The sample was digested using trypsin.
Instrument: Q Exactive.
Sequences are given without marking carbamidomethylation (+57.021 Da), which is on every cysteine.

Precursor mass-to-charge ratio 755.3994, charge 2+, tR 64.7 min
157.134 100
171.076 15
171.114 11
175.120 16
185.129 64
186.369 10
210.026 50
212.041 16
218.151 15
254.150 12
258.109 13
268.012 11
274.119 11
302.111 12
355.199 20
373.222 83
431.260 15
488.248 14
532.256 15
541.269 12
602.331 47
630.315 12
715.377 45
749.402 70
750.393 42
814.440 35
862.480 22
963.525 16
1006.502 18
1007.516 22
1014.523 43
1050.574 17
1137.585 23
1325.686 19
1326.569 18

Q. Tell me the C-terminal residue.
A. Lysine, i.e. K.

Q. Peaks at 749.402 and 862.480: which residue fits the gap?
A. A residue mass of 113.084, that of leucine or isoleucine (L/I), matches the observed gap of 113.078.

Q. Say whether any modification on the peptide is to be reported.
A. No modification to report.

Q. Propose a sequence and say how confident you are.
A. LASTSSTLFGNNVAK
Est. probability: 99%

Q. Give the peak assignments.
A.
  157.134 a2
  171.114 int VA
  185.129 b2
  218.151 y2
  254.150 b3-H2O
  355.199 b4-H2O
  431.260 y4
  602.331 y6
  630.315 b7-H2O
  749.402 y7
  862.480 y8
  963.525 y9
  1050.574 y10
  1137.585 y11
  1325.686 y13

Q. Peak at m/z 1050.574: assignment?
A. mz=1050.574; ion=y10; description=the last 10 residues (STLFGNNVAK), charge 1+

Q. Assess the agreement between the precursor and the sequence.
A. Error +0.5 ppm vs. calculated m/z 755.3990.

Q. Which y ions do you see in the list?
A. y2, y4, y6, y7, y8, y9, y10, y11 and y13.

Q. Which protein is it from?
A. NAD(P) transhydrogenase, mitochondrial (THAPSDRAFT_33859, B8C1J0, Thalassiosira pseudonana), residues 327 to 341.